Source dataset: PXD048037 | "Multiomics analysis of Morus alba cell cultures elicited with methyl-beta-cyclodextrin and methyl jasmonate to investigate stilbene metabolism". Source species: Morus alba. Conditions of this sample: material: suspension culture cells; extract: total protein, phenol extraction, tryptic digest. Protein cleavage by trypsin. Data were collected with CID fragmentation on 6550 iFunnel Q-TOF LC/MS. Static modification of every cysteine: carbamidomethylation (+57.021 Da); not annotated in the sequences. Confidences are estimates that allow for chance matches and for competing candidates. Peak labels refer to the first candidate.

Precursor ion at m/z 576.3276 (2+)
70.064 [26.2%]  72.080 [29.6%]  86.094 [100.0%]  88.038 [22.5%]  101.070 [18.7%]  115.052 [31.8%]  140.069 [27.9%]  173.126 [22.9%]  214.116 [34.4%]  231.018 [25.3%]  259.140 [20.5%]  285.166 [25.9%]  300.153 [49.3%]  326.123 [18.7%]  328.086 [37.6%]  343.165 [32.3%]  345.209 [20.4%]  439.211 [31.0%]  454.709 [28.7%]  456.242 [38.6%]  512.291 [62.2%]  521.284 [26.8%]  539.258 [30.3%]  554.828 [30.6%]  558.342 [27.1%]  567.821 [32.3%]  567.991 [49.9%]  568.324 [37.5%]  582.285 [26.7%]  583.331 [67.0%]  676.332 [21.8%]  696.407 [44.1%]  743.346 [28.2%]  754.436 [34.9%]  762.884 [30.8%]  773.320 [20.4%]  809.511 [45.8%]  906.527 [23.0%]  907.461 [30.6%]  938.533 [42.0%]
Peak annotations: {"72.080": "imm V", "86.094": "imm L/I", "115.052": "b1", "214.116": "b2", "343.165": "b3", "456.242": "b4", "512.291": "y4", "567.821": "precursor-NH3++", "568.324": "precursor-NH3++ isotope", "583.331": "y5", "696.407": "y6", "809.511": "y7", "938.533": "y8"}
Interpretation: [+43.0058]-AVELIASHLR
How sure: likely, 80%
Other candidates: other (unlikely, 20%)
Observed mass: 1150.641 Da